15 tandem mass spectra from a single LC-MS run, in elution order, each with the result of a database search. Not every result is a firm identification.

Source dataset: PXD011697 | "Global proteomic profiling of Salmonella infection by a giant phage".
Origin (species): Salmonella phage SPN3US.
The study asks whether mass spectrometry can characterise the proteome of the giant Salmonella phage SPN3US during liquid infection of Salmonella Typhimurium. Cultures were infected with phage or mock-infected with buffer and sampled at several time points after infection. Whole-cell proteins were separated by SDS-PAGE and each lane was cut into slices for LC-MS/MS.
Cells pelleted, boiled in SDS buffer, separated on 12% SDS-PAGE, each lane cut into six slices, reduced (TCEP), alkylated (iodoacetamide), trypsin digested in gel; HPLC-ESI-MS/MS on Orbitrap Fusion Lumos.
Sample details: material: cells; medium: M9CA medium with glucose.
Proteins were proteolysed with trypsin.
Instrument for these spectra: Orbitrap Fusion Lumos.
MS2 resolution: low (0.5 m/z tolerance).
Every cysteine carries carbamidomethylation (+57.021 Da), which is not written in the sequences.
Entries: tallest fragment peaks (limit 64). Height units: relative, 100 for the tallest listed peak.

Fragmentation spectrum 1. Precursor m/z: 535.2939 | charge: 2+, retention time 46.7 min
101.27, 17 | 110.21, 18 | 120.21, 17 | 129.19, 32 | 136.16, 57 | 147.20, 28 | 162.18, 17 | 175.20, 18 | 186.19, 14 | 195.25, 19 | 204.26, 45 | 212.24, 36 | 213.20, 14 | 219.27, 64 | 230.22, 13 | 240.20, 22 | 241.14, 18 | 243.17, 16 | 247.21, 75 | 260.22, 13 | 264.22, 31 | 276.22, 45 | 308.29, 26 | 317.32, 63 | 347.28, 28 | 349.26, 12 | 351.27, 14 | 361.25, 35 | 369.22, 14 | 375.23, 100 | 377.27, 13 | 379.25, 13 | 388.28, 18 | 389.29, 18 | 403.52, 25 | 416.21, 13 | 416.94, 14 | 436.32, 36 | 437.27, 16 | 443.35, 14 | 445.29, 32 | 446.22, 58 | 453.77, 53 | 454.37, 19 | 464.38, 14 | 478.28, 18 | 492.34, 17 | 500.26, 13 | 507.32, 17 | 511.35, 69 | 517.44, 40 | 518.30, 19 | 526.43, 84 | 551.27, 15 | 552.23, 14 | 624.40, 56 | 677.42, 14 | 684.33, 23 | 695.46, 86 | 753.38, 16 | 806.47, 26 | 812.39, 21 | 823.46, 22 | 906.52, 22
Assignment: (+26.02)-YGQAIGHLGK (very weak) / (+26.02)-YGQAIGHIGK (very weak)
These differ only by I and L, which have the same mass.
Peak assignments, assuming the first: 375.23 [b3] | 695.46 [y7] | 526.43 [parent-H2O++] | 247.21 [b2] | 511.35 [y5] | 219.27 [a2] | 317.32 [y3] | 446.22 [b4] | 136.16 [Imm-Y] | 624.40 [y6] | 204.26 [y2] | 436.32 [y4-H2O] | 129.19 [y1-H2O] | 147.20 [y1] | 347.28 [a3] | 806.47 [y8-NH3] | 823.46 [y8] | 906.52 [b9-NH3] | 454.37 [y4] | 110.21 [Imm-H] | 162.18 [a1] | 753.38 [b7] | 186.19 [y2-H2O]

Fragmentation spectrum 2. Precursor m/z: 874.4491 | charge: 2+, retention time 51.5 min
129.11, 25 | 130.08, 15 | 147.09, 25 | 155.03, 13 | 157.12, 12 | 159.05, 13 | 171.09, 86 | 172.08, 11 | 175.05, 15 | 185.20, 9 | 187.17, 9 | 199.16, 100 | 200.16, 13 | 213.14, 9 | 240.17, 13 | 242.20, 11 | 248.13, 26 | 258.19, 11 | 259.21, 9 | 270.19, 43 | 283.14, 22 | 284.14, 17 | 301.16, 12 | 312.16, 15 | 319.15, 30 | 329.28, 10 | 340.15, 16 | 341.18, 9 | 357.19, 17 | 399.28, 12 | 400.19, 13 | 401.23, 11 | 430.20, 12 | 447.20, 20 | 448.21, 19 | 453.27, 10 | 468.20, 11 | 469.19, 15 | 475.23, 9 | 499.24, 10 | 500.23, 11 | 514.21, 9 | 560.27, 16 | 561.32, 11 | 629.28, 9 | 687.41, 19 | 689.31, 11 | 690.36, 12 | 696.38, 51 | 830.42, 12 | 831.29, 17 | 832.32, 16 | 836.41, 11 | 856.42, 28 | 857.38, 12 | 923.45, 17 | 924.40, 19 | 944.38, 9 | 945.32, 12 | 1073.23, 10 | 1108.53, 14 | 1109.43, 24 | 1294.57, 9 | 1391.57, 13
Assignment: VVASPGQ(+0.98)GQSFEIQATK (strong)
Modified residues: deamidation on Q7
Peak assignments: 199.16 [b2] | 171.09 [a2] | 696.38 [y13++] | 270.19 [b3] | 319.15 [y3] | 248.13 [y2] | 147.09 [y1] | 129.11 [y1-H2O] | 447.20 [y4] | 357.19 [b4] | 923.45 [y8] | 560.27 [y5] | 1108.53 [y10] | 1391.57 [y13] | 430.20 [y4-NH3] | 301.16 [y3-H2O] | 836.41 [y7] | 689.31 [y6] | 242.20 [a3] | 329.28 [a4] | 1294.57 [y12]

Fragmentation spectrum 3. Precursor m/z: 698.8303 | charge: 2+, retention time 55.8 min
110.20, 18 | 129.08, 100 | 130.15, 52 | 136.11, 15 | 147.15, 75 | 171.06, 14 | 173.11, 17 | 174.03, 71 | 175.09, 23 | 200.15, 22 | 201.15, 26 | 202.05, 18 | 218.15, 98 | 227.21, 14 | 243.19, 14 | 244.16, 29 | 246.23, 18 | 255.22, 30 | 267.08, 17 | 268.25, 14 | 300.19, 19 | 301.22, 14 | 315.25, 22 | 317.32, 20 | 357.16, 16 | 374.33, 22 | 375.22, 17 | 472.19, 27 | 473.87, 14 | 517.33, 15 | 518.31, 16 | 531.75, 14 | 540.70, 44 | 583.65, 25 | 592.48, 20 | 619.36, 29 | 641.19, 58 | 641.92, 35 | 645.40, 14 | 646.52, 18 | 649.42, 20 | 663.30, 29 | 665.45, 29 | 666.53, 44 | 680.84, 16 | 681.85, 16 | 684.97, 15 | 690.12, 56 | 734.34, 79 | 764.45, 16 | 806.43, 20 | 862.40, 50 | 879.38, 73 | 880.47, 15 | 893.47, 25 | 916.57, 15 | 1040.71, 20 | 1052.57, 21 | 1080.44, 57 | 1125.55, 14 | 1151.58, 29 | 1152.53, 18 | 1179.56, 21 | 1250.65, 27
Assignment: DRAEFDQW(+31.99)VAK (strong)
Modified residues: dioxidation on W8; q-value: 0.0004
Peak assignments: 129.08 [y1-H2O] | 218.15 [y2] | 734.34 [b6] | 147.15 [y1] | 641.19 [y10++] | 1080.44 [b8] | 690.12 [parent-H2O++] | 862.40 [b7] | 540.70 [b8++] | 255.22 [b2-NH3] | 663.30 [y5] | 1151.58 [a9] | 619.36 [b5] | 244.16 [a2] | 1250.65 [b10] | 472.19 [b4] | 201.15 [y2-NH3] | 315.25 [a3] | 200.15 [y2-H2O] | 1179.56 [b9] | 317.32 [y3] | 300.19 [y3-NH3] | 518.31 [y4-NH3] | 517.33 [y4-H2O] | 645.40 [y5-H2O] | 1125.55 [y9]

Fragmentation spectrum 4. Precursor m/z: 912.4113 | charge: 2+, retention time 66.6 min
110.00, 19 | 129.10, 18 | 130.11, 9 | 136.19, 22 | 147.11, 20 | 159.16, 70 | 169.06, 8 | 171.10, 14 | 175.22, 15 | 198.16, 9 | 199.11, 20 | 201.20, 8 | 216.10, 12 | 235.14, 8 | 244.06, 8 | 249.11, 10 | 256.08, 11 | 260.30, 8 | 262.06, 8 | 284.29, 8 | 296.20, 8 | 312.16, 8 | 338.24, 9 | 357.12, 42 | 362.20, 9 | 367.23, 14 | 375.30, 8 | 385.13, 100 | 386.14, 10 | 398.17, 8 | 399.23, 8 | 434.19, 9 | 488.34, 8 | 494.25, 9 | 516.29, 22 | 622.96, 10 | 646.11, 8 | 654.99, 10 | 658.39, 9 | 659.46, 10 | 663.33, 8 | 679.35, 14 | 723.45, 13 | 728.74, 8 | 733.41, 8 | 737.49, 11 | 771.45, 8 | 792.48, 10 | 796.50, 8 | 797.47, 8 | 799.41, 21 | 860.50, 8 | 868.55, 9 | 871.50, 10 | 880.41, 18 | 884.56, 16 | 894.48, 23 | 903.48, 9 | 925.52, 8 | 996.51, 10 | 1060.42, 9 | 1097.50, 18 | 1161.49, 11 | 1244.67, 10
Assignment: (+26.02)-DGWMFTAEHTQSM(+15.99)LK (strong)
Modified residues: an acetaldehyde adduct on the N-terminus and oxidation on M13; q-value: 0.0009
Peak assignments: 385.13 [b3] | 159.16 [Imm-W] | 357.12 [a3] | 516.29 [b4] | 199.11 [b2] | 147.11 [y1] | 110.00 [Imm-H] | 129.10 [y1-H2O] | 367.23 [b3-H2O] | 171.10 [a2] | 723.45 [y6] | 1161.49 [y10] | 654.99 [y11++] | 386.14 [b3 isotope] | 1060.42 [y9] | 903.48 [parent-H2O++] | 494.25 [y4] | 663.33 [b5] | 488.34 [a4] | 260.30 [y2] | 860.50 [y7]

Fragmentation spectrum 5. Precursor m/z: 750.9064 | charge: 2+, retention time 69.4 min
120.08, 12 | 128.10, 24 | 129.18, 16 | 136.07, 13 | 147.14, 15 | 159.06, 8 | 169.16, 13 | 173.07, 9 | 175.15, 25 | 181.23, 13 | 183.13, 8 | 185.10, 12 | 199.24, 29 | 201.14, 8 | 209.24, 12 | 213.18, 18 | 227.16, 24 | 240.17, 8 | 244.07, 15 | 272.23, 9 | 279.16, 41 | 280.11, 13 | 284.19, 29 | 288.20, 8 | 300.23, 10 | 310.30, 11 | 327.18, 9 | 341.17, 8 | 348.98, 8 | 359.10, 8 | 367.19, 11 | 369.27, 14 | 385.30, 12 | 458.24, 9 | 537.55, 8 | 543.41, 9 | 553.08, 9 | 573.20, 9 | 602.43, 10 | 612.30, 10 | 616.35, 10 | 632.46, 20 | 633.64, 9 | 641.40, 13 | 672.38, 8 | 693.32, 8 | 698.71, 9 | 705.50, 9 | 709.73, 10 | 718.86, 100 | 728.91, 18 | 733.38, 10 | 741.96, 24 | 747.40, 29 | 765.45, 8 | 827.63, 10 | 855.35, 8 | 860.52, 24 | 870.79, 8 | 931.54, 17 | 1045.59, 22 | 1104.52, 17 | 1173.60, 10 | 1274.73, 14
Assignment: (+42.01)-LATGANALDTATAIR (moderate)
Peak assignments: 747.40 [y7] | 199.24 [a2] | 175.15 [y1] | 227.16 [b2] | 860.52 [y8] | 741.96 [parent-H2O++] | 128.10 [a1] | 1045.59 [y10] | 632.46 [y6] | 931.54 [y9] | 1274.73 [y13] | 641.40 [b7] | 385.30 [b4] | 209.24 [b2-H2O] | 367.19 [b4-H2O] | 310.30 [b3-H2O] | 1173.60 [y12] | 300.23 [a3] | 633.64 [y6 isotope] | 288.20 [y2] | 341.17 [y3-H2O]

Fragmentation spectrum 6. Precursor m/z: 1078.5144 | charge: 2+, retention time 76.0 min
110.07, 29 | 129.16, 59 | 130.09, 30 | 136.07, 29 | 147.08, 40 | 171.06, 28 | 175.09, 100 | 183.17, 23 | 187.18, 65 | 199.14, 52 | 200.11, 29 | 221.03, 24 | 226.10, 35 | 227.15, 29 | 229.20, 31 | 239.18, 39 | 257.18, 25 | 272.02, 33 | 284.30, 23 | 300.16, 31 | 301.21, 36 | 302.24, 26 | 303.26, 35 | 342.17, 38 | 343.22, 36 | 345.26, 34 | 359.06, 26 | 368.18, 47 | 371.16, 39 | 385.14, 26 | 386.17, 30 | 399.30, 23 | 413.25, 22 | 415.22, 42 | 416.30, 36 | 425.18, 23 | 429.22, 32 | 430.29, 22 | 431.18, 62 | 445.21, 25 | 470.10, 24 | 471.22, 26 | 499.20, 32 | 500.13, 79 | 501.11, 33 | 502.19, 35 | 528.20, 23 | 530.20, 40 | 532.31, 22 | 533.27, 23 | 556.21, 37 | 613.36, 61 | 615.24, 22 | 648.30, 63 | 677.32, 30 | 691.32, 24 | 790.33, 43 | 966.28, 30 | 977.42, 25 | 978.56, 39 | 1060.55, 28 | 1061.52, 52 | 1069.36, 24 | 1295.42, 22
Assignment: (+42.01)-LTELGYAAVDDTTTQQTMR (weak)
Peak assignments: 175.09 [y1] | 648.30 [y11++] | 368.18 [b3-H2O] | 790.33 [b7] | 239.18 [b2-H2O] | 556.21 [b5] | 499.20 [b4] | 229.20 [a2] | 966.28 [y8] | 386.17 [b3] | 136.07 [Imm-Y] | 471.22 [a4] | 257.18 [b2] | 691.32 [a6] | 1069.36 [parent-H2O++] | 528.20 [a5] | 532.31 [y9-H2O++] | 1295.42 [y11]

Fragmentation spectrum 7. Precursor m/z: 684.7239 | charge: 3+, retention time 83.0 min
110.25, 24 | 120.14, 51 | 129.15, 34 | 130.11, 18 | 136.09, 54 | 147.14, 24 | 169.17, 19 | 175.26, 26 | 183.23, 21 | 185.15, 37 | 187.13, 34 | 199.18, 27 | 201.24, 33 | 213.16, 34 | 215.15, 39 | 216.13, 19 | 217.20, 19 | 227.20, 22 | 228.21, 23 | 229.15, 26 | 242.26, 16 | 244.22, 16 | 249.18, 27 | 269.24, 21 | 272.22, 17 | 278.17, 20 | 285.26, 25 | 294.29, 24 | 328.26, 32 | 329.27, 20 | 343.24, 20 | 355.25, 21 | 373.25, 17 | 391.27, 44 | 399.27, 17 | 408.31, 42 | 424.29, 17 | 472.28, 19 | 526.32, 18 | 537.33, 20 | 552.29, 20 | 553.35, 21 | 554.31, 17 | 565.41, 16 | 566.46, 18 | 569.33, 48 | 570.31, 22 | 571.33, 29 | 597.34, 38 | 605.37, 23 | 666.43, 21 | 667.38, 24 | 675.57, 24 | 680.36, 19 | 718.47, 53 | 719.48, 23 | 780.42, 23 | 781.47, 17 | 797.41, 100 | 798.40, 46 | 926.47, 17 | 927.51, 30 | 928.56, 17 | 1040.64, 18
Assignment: IQLHILPPTQIPMPEAPR isolated at M+1 (very strong)
Modified residues: none; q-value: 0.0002
Peak assignments: 797.41 [y7] | 718.47 [b6] | 569.33 [y5] | 798.40 [y7 isotope] | 408.31 [b7++] | 571.33 [b10++] | 175.26 [y1] | 285.26 [y5++] | 110.25 [Imm-H] | 667.38 [y12++ or b12-H2O++] | 719.48 [b6 isotope] | 605.37 [b5] | 780.42 [y14++ or y7-NH3] | 355.25 [b3] | 552.29 [y5-NH3] | 343.24 [y3] | 472.28 [y4] | 566.46 [y15+++] | 399.27 [y7++ or b7-H2O++] | 272.22 [y2] | 242.26 [b2]

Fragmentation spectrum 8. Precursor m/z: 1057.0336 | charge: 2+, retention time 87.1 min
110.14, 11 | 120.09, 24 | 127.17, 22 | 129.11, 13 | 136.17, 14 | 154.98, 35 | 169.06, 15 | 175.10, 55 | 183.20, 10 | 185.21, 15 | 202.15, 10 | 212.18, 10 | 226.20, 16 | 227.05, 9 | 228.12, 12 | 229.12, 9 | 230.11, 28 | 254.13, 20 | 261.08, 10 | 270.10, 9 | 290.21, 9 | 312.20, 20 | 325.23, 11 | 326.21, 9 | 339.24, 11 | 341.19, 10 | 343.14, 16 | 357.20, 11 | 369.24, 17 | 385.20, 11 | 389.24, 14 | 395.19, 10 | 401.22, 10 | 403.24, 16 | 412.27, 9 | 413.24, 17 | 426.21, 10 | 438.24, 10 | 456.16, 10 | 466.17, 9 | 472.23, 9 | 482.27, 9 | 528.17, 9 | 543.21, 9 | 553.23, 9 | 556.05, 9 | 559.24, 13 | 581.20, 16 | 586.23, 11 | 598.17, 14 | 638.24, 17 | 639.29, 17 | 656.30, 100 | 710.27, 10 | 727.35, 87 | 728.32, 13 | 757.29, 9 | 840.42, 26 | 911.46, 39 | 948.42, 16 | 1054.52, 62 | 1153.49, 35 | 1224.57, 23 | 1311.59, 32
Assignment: GPVDNDGFSAVE(+14.02)AIAPGVIDR (strong)
Modified residues: methylation on E12; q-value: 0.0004
Peak assignments: 656.30 [y6] | 727.35 [y7] | 1054.52 [y10] | 175.10 [y1] | 911.46 [y9] | 154.98 [b2] | 1153.49 [y11] | 1311.59 [y13] | 840.42 [y8] | 120.09 [Imm-F] | 1224.57 [y12] | 254.13 [b3] | 369.24 [b4] | 638.24 [b7-NH3 or y6-H2O] | 581.20 [b6-NH3] | 226.20 [a3] | 403.24 [y3] | 598.17 [b6] | 559.24 [y5] | 728.32 [y7 isotope] | 385.20 [y3-H2O] | 341.19 [a4] | 710.27 [y7-NH3] | 290.21 [y2] | 466.17 [b5-NH3]

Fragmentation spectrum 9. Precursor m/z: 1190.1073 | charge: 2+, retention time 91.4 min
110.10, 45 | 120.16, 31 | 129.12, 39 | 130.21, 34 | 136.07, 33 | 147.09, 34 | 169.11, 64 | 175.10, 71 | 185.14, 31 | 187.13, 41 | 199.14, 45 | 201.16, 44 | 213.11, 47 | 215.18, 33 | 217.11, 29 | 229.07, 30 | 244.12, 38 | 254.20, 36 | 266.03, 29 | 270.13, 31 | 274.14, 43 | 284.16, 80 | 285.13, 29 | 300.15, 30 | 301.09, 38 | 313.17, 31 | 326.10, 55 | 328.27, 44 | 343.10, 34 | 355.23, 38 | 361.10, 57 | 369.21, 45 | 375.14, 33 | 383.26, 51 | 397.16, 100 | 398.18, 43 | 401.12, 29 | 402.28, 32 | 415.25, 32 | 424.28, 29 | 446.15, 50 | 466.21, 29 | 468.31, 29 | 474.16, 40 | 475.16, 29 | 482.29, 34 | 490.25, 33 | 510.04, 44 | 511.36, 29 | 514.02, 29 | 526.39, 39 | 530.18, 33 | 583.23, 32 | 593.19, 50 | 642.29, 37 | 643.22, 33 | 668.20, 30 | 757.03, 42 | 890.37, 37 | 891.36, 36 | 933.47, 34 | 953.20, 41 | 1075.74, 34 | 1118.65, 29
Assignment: DLPAITLDGHQ(+0.98)VEVCANIGTVR (weak) / DLPAITLDGHQVEVCANIGTVR isolated at M+1 (very weak)
The extra dalton could be deamidation or an isotope peak.
Peak assignments, assuming the first: 397.16 [b4] | 175.10 [y1] | 326.10 [b3] | 110.10 [Imm-H] | 201.16 [a2] | 274.14 [y2] | 890.37 [y8] | 375.14 [y3] | 229.07 [b2] | 1118.65 [y10]

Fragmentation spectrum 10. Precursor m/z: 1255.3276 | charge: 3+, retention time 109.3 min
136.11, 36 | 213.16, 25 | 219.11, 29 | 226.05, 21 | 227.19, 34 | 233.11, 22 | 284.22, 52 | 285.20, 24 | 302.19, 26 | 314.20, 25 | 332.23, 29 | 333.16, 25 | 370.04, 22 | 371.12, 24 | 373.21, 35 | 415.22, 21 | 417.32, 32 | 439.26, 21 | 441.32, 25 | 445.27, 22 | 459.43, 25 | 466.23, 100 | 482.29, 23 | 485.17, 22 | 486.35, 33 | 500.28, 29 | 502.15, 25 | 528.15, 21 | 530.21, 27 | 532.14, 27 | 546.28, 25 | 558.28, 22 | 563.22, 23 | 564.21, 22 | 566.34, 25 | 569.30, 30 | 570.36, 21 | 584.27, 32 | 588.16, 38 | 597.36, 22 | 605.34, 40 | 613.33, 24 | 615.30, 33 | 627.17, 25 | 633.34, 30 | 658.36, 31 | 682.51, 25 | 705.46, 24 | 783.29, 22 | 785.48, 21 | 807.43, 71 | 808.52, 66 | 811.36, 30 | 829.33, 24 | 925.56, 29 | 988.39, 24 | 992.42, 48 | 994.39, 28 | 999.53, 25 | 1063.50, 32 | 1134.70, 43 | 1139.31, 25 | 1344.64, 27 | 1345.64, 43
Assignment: STLAM(+15.99)LLTGLYQPQSGTILLDGQPIAAGQPEDYRK isolated at M+2 (strong)
Modified residues: oxidation on M5; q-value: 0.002
Peak assignments: 466.23 [y3] | 807.43 [y6] | 284.22 [b3-H2O] | 992.42 [y8] | 1134.70 [y10] | 605.34 [a6] | 136.11 [Imm-Y] | 373.21 [b4] | 615.30 [b6-H2O] | 1063.50 [y9] | 633.34 [b6] | 1344.64 [y12] | 302.19 [b3] | 502.15 [b5-H2O] | 999.53 [b10-H2O] | 563.22 [y4-H2O]

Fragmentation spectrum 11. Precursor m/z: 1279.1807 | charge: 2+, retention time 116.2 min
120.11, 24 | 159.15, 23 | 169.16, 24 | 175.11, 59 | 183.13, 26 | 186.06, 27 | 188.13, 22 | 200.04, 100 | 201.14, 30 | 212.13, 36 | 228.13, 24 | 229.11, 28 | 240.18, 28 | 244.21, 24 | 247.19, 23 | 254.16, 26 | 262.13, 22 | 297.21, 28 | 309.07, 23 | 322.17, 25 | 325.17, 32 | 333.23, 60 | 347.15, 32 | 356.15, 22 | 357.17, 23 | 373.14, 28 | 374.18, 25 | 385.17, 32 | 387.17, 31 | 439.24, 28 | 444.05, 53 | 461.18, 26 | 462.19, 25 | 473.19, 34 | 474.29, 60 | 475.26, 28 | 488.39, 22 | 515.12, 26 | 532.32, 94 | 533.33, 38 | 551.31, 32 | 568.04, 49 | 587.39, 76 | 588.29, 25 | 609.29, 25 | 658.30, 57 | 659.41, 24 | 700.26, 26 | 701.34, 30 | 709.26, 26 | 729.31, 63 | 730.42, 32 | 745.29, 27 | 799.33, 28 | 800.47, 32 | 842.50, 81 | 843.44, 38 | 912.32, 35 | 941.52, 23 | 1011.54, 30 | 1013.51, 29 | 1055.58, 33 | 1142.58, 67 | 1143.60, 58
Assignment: AQFNAPNLNESDISNVLAALSLVR isolated at M+1 (very strong)
Modified residues: none; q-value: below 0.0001
Peak assignments: 200.04 [b2] | 532.32 [b5] | 842.50 [y8] | 587.39 [y5] | 1142.58 [y11] | 729.31 [y7 or y14++] | 474.29 [y4] | 175.11 [y1] | 1143.60 [y11 isotope] | 658.30 [y6] | 444.05 [b4-NH3] | 843.44 [y8 isotope] | 533.33 [b5 isotope] | 1055.58 [y10] | 347.15 [b3] | 387.17 [y3] | 515.12 [b5-NH3] | 461.18 [b4] | 183.13 [b2-NH3] | 588.29 [y5 isotope] | 120.11 [Imm-F] | 659.41 [y6 isotope] | 941.52 [y9]

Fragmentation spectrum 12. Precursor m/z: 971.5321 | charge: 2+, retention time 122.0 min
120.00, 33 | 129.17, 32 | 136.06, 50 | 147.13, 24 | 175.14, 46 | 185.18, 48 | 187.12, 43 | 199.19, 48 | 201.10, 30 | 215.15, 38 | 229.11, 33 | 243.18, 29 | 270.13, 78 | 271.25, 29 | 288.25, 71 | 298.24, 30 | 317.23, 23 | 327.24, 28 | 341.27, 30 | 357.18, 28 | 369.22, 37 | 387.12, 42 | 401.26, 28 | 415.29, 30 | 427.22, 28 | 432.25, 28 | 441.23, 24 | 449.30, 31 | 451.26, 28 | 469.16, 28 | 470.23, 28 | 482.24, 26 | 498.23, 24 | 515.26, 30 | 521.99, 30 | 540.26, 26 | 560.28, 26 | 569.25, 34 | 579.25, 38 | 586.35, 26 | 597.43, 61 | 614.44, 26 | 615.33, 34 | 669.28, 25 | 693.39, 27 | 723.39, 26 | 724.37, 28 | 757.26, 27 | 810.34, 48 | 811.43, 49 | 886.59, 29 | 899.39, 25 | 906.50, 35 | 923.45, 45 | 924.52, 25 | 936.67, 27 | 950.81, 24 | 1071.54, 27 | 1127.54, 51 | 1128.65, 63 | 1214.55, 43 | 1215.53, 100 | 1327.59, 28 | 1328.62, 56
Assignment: SSLLNVLSGFLSYQGSLR isolated at M+1 (very strong)
Modified residues: none; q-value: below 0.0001
Peak assignments: 270.13 [b3-H2O or y2-H2O] | 288.25 [y2 or b3] | 1127.54 [y10] | 136.06 [Imm-Y] | 810.34 [y7] | 175.14 [y1 or b2] | 923.45 [y8] | 1214.55 [y11] | 120.00 [Imm-F] | 515.26 [b5] | 415.29 [y4-NH3] | 401.26 [b4] | 432.25 [y4] | 357.18 [y3-H2O] | 1327.59 [y12] | 614.44 [b6] | 560.28 [y5] | 723.39 [y6] | 586.35 [a6] | 924.52 [y8 isotope] | 147.13 [a2] | 498.23 [b5-NH3]

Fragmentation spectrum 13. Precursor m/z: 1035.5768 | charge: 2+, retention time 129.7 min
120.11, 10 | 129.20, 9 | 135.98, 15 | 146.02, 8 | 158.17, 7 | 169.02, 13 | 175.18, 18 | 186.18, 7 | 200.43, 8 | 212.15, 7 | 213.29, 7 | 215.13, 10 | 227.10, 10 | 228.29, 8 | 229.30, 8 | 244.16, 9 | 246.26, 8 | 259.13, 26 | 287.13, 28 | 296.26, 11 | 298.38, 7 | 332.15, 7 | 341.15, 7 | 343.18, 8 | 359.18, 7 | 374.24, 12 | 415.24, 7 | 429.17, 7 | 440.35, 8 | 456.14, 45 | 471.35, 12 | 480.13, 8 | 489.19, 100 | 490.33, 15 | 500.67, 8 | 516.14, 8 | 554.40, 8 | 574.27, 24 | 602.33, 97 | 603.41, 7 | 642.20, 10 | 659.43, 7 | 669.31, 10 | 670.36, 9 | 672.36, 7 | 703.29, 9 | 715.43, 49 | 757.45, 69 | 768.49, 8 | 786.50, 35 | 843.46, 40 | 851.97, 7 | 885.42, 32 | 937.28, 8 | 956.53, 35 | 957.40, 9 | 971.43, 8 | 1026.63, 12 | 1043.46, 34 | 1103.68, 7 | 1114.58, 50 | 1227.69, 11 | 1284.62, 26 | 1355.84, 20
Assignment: (+26.02)-IFSDLLAGLASAQPGFPLAR (strong)
Modified residues: an acetaldehyde adduct on the N-terminus; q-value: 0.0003
Peak assignments: 489.19 [b4] | 602.33 [b5] | 757.45 [y7] | 1114.58 [y11] | 715.43 [b6] | 456.14 [y4] | 843.46 [b8] | 786.50 [b7] | 956.53 [y9 or b9] | 1043.46 [y10] | 885.42 [y8] | 287.13 [b2] | 1284.62 [y13] | 259.13 [a2] | 574.27 [a5] | 1355.84 [y14] | 175.18 [y1] | 490.33 [b4 isotope] | 471.35 [b4-H2O] | 374.24 [b3] | 1026.63 [parent-H2O++] | 1227.69 [y12] | 120.11 [Imm-F] | 246.26 [y2] | 768.49 [b7-H2O] | 603.41 [y5] | 341.15 [y3-H2O] | 158.17 [y1-NH3] | 359.18 [y3]

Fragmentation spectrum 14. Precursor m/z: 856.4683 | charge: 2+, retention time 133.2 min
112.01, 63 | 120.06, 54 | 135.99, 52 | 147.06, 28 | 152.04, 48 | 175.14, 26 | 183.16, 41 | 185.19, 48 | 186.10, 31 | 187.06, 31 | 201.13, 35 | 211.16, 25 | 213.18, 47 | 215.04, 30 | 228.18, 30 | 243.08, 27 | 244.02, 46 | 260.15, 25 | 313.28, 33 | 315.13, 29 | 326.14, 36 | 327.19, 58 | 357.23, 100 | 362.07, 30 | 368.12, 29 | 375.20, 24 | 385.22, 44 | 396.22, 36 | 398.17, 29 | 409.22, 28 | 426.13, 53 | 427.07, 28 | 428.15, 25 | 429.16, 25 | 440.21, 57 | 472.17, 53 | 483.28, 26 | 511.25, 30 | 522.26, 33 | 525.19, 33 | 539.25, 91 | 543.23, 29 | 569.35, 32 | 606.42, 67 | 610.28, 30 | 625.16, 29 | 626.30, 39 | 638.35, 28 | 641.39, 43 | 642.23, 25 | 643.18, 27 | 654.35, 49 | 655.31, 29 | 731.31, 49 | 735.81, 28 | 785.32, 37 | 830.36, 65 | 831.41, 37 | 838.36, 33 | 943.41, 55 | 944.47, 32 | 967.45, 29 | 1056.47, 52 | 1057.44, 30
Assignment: LNEAEVLIVCVDPLK (very strong)
Modified residues: only the fixed ones; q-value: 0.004
Peak assignments: 357.23 [y3] | 830.36 [y7] | 943.41 [y8] | 472.17 [y4] | 1056.47 [y9] | 731.31 [y6] | 831.41 [y7 isotope] | 944.47 [y8 isotope] | 1057.44 [y9 isotope] | 228.18 [b2] | 147.06 [y1] | 638.35 [b6-H2O] | 243.08 [y2-NH3] | 428.15 [b4] | 260.15 [y2] | 211.16 [b2-NH3]

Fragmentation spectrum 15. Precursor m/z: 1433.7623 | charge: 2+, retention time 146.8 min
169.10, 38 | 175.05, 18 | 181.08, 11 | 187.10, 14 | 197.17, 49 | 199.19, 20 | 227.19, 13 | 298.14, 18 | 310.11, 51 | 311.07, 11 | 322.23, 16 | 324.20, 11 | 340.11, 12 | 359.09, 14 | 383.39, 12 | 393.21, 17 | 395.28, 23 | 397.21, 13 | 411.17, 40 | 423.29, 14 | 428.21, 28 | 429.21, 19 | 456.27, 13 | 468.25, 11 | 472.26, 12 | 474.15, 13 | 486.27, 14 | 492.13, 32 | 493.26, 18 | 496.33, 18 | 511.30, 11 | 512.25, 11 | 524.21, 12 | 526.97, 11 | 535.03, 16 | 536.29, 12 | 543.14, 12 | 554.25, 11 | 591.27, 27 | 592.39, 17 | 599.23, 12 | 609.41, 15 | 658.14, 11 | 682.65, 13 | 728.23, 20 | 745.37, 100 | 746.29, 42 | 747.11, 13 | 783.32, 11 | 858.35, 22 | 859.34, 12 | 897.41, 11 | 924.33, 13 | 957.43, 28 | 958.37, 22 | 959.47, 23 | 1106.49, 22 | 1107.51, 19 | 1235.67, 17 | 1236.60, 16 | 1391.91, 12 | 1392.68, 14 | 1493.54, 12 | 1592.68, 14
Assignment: GIGEELM(+15.99)TLSNIVTGVEFTLPLNVFR isolated at M+1 (very strong)
Modified residues: oxidation on M7; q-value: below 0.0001; Species: Salmonella phage
Peak assignments: 745.37 [y6] | 959.47 [y8] | 1106.49 [y9] | 858.35 [y7] | 728.23 [b7-H2O] | 1107.51 [y9 isotope] | 175.05 [y1] | 1235.67 [y10] | 322.23 [y2] | 1236.60 [y10 isotope] | 486.27 [b5] | 859.34 [y7 isotope] | 599.23 [b6]